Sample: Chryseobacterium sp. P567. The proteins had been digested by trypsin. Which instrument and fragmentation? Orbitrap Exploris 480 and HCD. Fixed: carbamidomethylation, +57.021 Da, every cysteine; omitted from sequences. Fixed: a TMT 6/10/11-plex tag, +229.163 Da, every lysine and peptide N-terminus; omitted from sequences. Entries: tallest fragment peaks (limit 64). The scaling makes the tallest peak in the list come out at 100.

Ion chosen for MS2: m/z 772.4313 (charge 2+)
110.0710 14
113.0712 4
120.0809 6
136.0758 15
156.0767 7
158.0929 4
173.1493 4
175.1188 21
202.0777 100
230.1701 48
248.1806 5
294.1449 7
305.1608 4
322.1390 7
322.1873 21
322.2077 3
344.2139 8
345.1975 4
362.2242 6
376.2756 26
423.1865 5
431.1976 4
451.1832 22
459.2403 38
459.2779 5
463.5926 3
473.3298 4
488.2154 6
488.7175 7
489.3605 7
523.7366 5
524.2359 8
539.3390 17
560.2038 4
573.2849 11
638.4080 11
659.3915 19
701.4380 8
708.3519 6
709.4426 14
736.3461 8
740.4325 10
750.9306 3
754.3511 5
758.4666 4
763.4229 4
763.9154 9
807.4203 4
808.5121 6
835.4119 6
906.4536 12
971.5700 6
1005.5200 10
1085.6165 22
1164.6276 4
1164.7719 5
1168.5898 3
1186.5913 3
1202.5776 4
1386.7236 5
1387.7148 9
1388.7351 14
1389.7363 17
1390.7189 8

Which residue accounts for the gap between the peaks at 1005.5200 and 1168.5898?
A difference of 163.0698 is observed; it matches tyrosine (Y), residue mass 163.0633.

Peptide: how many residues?
Number of residues: 9.

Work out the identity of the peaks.
y(1) = 376.2756, y(2) = 539.3390, y(3) = 638.4080, y(4) = 709.4426, y(5) = 808.5121, y(6) = 971.5700, y(7) = 1085.6165, b(1) = 345.1975, b(2) = 459.2403, b(3) = 573.2849, b(4) = 736.3461, b(5) = 835.4119, b(6) = 906.4536, b(7) = 1005.5200, b(8) = 1168.5898, a(4) = 708.3519, a(5) = 807.4203, prec-18^2 = 763.4229, prec-17^2 = 763.9154, imm. Y = 136.0758, whole tag = 230.1701

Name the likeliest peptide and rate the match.
DNNYVAVYK - confident

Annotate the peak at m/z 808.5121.
Peak at m/z 808.5121, assigned y(5): the last 5 residues (VAVYK), charge 1+.

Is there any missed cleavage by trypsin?
No site was missed.

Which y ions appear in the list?
y1, y2, y3, y4, y5, y6 and y7.